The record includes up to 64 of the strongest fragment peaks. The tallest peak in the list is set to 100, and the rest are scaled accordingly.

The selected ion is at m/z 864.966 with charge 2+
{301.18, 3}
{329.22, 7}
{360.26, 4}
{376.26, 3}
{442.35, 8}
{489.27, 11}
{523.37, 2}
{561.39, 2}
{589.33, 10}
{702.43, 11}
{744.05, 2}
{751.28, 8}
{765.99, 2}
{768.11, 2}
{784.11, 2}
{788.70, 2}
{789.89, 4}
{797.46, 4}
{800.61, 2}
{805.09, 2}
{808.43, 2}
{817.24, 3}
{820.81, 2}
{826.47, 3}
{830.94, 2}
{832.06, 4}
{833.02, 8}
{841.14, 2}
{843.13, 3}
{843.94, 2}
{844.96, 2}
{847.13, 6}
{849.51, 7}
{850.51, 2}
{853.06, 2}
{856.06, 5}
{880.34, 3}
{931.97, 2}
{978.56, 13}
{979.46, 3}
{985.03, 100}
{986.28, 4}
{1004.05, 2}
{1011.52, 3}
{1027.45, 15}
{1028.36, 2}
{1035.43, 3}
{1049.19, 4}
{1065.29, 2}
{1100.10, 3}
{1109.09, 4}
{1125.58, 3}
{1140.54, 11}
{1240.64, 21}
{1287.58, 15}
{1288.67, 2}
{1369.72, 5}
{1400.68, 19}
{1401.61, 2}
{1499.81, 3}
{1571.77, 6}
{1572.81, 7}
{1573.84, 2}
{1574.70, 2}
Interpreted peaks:
360.26 → y3
489.27 → y4
751.28 → y6
376.26 → y6 2+
880.34 → y7
1027.45 → y8
1140.54 → y9
1287.58 → y10
1400.68 → y11
329.22 → b1
442.35 → b2
589.33 → b3
702.43 → b4
849.51 → b5
978.56 → b6
1125.58 → b7
1240.64 → b8
1369.72 → b9
301.18 → a1
561.39 → a3
856.06 → p-H2O 2+
850.51 → b5 13C
979.46 → b6 13C
1028.36 → y8 13C
1288.67 → y10 13C
1401.61 → y11 13C
Proposed peptides:
1. [+229.1629]-VLFLFEFDEQGR | 0.99
Modified residues: a TMT 6/10/11-plex tag on the N-terminus | Formula: C79[13C]4H122N17[15N]O22 | Intensity explained: 48% | Bond coverage: 9 of 11 | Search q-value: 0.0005 | From protein: Elongator complex protein 1 (ELP1, O95163) | Position in protein: 1242-1253

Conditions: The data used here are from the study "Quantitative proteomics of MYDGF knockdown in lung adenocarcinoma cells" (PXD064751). Sample: Homo sapiens. Digestion protease: trypsin. MS/MS on Orbitrap Fusion Lumos, fragmentation by CID. Fragments were measured at unit resolution, so match them within 0.5 m/z.